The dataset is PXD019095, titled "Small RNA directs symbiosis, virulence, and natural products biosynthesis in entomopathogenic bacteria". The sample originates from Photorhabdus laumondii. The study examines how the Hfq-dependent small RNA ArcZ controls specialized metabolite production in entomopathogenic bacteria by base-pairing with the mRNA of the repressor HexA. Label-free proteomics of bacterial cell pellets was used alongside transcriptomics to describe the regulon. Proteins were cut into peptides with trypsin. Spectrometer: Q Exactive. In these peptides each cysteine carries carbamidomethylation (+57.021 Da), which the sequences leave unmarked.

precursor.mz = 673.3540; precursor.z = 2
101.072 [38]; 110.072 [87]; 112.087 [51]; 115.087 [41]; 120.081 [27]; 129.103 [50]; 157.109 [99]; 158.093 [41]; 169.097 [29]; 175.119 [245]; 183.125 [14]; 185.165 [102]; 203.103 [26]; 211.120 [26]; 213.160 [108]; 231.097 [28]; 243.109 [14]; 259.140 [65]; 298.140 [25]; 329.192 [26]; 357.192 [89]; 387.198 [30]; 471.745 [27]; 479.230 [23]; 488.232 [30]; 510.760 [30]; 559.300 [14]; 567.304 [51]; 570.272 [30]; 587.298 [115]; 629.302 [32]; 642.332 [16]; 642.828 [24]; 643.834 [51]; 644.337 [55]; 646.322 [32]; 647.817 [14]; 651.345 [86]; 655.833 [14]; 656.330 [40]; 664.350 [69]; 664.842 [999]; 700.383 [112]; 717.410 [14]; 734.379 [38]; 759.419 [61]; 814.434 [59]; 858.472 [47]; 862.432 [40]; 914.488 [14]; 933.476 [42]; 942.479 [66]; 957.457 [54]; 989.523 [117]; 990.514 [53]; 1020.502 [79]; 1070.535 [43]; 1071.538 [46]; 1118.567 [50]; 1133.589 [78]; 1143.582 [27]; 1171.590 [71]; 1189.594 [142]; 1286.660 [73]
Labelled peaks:
175.12: y(1)
646.32: y(5)
759.42: y(6)
858.47: y(7)
989.52: y(8)
1118.57: y(9)
1189.59: y(10)
357.19: b(3)
488.23: b(4)
587.30: b(5)
700.38: b(6)
814.43: b(7)
942.48: b(8)
471.75: b(8)++
1070.54: b(9)
1171.59: b(10)
157.11: y(1)-H2O
158.09: y(1)-NH3
259.14: y(2)-NH3
387.20: y(3)-NH3
629.30: y(5)-NH3
211.12: b(2)-NH3
570.27: b(5)-NH3
329.19: a(3)
559.30: a(5)
914.49: a(8)
1143.58: a(10)
664.35: parent-H2O++
664.84: parent-NH3++
185.17: internal VI-CO
213.16: internal VI
243.11: internal NQ
101.07: Q immonium
112.09: R-NH3 immonium
990.51: y(8) isotope
1071.54: b(9) isotope
Suggested sequence: RAEMVINQQTR
P(correct): 99%
Close rivals: n/a
Formula: C54H96N20O18S | Calculated mass: 1344.6932 Da | Precursor mass error: +0.2 ppm | Bond coverage: 10 of 10 | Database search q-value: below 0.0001